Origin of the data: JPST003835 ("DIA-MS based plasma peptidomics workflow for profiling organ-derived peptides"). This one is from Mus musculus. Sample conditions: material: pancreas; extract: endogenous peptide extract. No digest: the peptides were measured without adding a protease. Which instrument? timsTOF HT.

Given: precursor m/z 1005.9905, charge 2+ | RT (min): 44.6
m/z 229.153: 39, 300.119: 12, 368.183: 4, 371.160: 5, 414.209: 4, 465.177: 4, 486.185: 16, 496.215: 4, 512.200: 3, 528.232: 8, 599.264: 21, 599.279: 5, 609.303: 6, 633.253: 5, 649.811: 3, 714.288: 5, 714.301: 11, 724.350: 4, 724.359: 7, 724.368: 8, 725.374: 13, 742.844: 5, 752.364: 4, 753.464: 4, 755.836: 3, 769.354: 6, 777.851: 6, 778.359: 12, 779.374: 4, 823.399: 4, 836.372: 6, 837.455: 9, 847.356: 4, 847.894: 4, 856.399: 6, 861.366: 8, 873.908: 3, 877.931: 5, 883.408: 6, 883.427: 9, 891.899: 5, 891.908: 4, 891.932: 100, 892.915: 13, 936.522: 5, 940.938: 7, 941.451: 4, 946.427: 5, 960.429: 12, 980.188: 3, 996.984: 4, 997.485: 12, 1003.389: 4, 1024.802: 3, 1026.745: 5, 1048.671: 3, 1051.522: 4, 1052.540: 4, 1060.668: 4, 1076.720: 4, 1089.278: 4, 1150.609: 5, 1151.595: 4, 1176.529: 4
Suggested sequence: LDPSDADFVDVIHTDAAPL [99%]
PTMs: none
Monoisotopic mass: 2009.9582 Da
Share of listed intensity explained: 55%
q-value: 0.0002
Precursor neutral mass: 2009.966 Da
Order taken from the database: L1-D2, P3-D5, H13-A16, P18-L19
Fragment annotation:
m/z 229.153: 39 <y2>, 300.119: 12 <internal-DPS>, 368.183: 4 <unassigned>, 371.160: 5 <unassigned>, 414.209: 4 <unassigned>, 465.177: 4 <unassigned>, 486.185: 16 <internal-PSDAD>, 496.215: 4 <unassigned>, 512.200: 3 <unassigned>, 528.232: 8 <b5>, 599.264: 21 <b6>, 599.279: 5 <unassigned>, 609.303: 6 <unassigned>, 633.253: 5 <internal-PSDADF>, 649.811: 3 <unassigned>, 714.288: 5 <b7>, 714.301: 11 <unassigned>, 724.350: 4 <unassigned>, 724.359: 7 <y7>, 724.368: 8 <unassigned>, 725.374: 13 <unassigned>, 742.844: 5 <unassigned>, 752.364: 4 <unassigned>, 753.464: 4 <unassigned>, 755.836: 3 <unassigned>, 769.354: 6 <unassigned>, 777.851: 6 <unassigned>, 778.359: 12 <unassigned>, 779.374: 4 <unassigned>, 823.399: 4 <unassigned>, 836.372: 6 <unassigned>, 837.455: 9 <y8>, 847.356: 4 <unassigned>, 847.894: 4 <unassigned>, 856.399: 6 <b16^2>, 861.366: 8 <b8>, 873.908: 3 <unassigned>, 877.931: 5 <unassigned>, 883.408: 6 <unassigned>, 883.427: 9 <unassigned>, 891.899: 5 <unassigned>, 891.908: 4 <b17^2>, 891.932: 100 <y17^2>, 892.915: 13 <unassigned>, 936.522: 5 <y9>, 940.938: 7 <unassigned>, 941.451: 4 <unassigned>, 946.427: 5 <unassigned>, 960.429: 12 <b9>, 980.188: 3 <unassigned>, 996.984: 4 <prec-H2O^2>, 997.485: 12 <prec-NH3^2>, 1003.389: 4 <unassigned>, 1024.802: 3 <unassigned>, 1026.745: 5 <unassigned>, 1048.671: 3 <unassigned>, 1051.522: 4 <y10>, 1052.540: 4 <unassigned>, 1060.668: 4 <unassigned>, 1076.720: 4 <unassigned>, 1089.278: 4 <unassigned>, 1150.609: 5 <y11>, 1151.595: 4 <unassigned>, 1176.529: 4 <unassigned>